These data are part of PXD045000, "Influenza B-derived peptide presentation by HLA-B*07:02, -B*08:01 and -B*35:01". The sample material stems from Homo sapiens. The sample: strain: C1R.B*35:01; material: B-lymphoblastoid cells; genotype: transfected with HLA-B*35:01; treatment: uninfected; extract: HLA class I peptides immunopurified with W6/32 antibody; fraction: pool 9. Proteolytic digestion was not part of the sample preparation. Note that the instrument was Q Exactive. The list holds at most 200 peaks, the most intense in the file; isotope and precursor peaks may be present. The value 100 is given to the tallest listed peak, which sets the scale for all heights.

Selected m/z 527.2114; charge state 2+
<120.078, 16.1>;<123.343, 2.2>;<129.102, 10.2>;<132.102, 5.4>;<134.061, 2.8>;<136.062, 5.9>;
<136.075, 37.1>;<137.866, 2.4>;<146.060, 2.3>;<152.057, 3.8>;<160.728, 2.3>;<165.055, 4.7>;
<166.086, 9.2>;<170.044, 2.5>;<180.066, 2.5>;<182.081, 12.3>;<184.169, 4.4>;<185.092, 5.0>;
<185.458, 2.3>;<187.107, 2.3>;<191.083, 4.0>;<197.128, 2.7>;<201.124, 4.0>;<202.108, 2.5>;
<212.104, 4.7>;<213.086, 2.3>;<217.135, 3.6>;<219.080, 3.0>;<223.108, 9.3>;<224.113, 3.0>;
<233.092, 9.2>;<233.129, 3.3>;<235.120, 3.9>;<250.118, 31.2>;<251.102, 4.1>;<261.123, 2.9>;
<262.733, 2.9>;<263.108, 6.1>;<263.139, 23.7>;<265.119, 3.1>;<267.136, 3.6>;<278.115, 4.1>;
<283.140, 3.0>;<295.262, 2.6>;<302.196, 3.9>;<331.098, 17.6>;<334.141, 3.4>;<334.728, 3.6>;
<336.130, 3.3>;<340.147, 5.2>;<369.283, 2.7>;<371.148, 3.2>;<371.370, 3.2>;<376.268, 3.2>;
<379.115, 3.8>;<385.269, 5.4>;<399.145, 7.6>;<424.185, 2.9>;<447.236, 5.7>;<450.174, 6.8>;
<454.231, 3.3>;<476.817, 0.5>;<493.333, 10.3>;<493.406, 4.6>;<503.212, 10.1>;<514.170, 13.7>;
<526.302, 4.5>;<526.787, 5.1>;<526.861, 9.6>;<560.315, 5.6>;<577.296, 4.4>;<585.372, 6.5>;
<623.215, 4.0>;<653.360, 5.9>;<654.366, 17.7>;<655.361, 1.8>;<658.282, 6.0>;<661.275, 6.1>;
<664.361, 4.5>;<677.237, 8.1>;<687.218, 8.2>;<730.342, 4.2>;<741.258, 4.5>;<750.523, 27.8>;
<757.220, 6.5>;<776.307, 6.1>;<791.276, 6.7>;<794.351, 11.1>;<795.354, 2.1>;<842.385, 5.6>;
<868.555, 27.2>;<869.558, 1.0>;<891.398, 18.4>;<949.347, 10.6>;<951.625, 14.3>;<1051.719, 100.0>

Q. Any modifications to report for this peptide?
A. Yes, this peptide has oxidation on M4.

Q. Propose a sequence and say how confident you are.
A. NYDM[Oxidation]HNPF, 98%

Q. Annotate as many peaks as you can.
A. 166.086: y1+; 263.139: y2+; 661.275: y5+; 776.307: y6+; 278.115: b2+; 677.237: b5+; 791.276: b6+; 250.118: a2+; 399.145: M[Oxidation]HN internal; 514.170: DM[Oxidation]HN internal; 120.078: imm(F); 136.075: imm(Y)

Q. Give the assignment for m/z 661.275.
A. Peak m/z 661.275 -> y5+: the last 5 residues (MHNPF), charge 1+.

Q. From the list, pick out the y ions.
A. y1, y2, y5 and y6.

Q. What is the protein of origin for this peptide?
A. Coatomer subunit alpha (COPA, P53621), residues 1159 to 1166.